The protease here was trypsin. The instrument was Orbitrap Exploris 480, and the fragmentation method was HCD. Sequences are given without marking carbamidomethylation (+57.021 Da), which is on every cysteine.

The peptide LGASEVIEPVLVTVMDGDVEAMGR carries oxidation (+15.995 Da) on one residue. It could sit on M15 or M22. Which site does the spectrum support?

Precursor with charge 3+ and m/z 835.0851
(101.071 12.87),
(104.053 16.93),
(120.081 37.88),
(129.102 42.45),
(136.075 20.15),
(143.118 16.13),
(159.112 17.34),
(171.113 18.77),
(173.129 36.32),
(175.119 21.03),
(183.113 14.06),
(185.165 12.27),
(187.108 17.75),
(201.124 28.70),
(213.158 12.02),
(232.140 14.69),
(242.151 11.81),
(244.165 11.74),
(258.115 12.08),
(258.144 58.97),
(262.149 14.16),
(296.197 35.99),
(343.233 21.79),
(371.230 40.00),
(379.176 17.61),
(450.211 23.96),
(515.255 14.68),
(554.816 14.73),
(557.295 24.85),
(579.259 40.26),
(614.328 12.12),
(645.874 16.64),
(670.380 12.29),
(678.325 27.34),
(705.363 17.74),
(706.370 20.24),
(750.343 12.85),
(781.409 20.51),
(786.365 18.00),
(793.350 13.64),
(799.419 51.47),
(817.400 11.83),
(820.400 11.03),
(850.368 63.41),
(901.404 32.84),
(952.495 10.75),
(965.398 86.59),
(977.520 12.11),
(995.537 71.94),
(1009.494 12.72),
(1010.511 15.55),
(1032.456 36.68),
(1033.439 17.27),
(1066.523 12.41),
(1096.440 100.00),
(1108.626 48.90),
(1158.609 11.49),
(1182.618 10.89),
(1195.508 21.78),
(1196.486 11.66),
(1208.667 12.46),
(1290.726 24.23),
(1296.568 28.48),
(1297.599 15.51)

Fits M22, not M15: y5 at 579.259, y8 at 850.368 and y9 at 965.398. Localized to M22: LGASEVIEPVLVTVMDGDVEAM[Oxidation]GR.

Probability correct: 99%
Labelled peaks: 104.05 = imm(M); 143.12 = a2; 171.11 = b2; 173.13 = int. VT-CO; 175.12 = y1; 183.11 = int. VT-H2O; 185.17 = int. VI-CO; 201.12 = int. VT; 213.16 = int. VI; 232.14 = y2; 242.15 = b3; 379.18 = y3; 450.21 = y4; 515.26 = y5-CH4SO; 557.30 = b6; 579.26 = y5; 614.33 = y6-CH4SO; 670.38 = b7; 678.33 = y6; 781.41 = b8-H2O; 793.35 = y7; 799.42 = b8; 850.37 = y8; 901.40 = y9-CH4SO; 965.40 = y9; 977.52 = b10-H2O; 995.54 = b10; 1096.44 = y10; 1108.63 = b11; 1195.51 = y11; 1290.73 = b13-H2O; 1296.57 = y12